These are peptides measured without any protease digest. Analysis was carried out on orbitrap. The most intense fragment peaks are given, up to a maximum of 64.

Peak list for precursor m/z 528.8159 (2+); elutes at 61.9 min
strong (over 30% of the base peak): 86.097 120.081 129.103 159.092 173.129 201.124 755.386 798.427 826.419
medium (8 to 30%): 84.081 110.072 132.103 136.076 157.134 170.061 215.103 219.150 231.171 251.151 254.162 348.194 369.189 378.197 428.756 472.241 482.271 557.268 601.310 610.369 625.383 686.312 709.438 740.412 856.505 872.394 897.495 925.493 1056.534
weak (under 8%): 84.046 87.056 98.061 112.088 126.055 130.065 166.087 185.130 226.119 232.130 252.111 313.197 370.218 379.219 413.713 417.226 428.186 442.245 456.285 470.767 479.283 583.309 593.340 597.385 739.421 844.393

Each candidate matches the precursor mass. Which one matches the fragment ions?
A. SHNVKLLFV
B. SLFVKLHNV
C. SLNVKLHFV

Option B. b and y ions that find a matching peak: 0 for A, 9 for B and 3 for C.

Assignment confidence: confident
Peak annotations:
mz,ion
84.081,imm(K-NH3)
86.097,imm(L/I)
87.056,imm(N)
110.072,imm(H)
120.081,imm(F)
173.129,a2
201.124,b2
215.103,y2-NH3
232.130,y2
348.194,b3
369.189,y3
428.756,y7++
482.271,y4
593.340,y5-NH3
610.369,y5
709.438,y6
856.505,y7